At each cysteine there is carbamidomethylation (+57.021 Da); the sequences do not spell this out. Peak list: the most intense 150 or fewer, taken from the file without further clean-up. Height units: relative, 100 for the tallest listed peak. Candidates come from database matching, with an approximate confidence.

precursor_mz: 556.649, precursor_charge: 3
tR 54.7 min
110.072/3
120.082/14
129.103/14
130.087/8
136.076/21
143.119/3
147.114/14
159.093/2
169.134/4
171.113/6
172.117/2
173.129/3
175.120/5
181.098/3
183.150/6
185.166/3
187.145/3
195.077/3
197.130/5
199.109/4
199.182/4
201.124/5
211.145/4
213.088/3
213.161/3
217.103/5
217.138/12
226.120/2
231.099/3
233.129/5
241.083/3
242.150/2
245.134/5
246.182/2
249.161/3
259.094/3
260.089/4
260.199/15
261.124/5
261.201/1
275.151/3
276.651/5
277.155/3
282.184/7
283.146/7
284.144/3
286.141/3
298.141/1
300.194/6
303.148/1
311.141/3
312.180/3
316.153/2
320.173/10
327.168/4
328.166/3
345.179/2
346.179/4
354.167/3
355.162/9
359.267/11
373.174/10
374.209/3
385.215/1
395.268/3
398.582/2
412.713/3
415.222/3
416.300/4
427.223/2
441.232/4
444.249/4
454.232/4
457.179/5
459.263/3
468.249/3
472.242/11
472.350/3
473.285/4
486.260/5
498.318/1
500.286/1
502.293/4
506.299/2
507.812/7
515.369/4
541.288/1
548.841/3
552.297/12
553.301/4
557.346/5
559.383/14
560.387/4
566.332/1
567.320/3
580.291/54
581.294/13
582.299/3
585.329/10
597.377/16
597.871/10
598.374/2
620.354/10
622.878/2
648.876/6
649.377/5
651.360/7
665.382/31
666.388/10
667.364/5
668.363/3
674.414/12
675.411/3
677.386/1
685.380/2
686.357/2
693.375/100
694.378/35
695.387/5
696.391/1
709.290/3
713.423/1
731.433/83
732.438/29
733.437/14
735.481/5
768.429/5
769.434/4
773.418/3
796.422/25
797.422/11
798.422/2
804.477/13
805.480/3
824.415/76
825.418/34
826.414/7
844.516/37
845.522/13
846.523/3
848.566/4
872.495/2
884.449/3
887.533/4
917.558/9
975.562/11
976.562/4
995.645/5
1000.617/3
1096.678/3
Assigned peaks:
y1: 147.114
y2: 260.199
y3: 359.267
y4: 472.350
y5: 559.383
y6: 674.414
y7: 731.433
y8: 844.516
y9: 975.562
b2: 320.173
b4: 580.291
b5: 693.375
b6: 824.415
b6++: 412.713
y1-H2O: 129.103
y1-NH3: 130.087
y7-H2O: 713.423
b2-NH3: 303.148
a4: 552.297
a5: 665.382
a6: 796.422
internal LG-CO: 143.119
internal LG: 171.113
internal SL-CO: 173.129
internal LV-CO: 185.166
internal SL: 201.124
internal LV: 213.161
internal LM-CO: 217.138
internal YP-CO: 233.129
internal LM: 245.134
internal YL-CO: 249.161
internal GDS: 260.089
internal YP: 261.124
internal YL: 277.155
internal SLV-H2O: 282.184
internal LGD: 286.141
internal DSL-H2O: 298.141
internal SLV: 300.194
internal DSL: 316.153
internal LGDS: 373.174
internal PYL: 374.209
internal DSLV: 415.222
immonium Y: 136.076
y2 isotope: 261.201
a4 isotope: 553.301
y5 isotope: 560.387
b4 isotope: 581.294
b4 2nd isotope: 582.299
a5 isotope: 666.388
y6 isotope: 675.411
b5 isotope: 694.378
b5 2nd isotope: 695.387
b5 3rd isotope: 696.391
y7 isotope: 732.438
y7 2nd isotope: 733.437
a6 isotope: 797.422
a6 2nd isotope: 798.422
b6 isotope: 825.418
y8 isotope: 845.522
y8 2nd isotope: 846.523
y9 isotope: 976.562
Assignment: RYPYLMLGDSLVLK 0.99
Molecular formula: C78H126N18O20S | Calculated mass: 1666.9116 Da | Intensity explained: 69% | Backbone bonds with an ion: 11 of 13 | Taxon: Homo sapiens | Residues the ladder does not order: R1-Y2, P3-Y4

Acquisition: Derived from Homo sapiens. MS/MS fragmentation: HCD.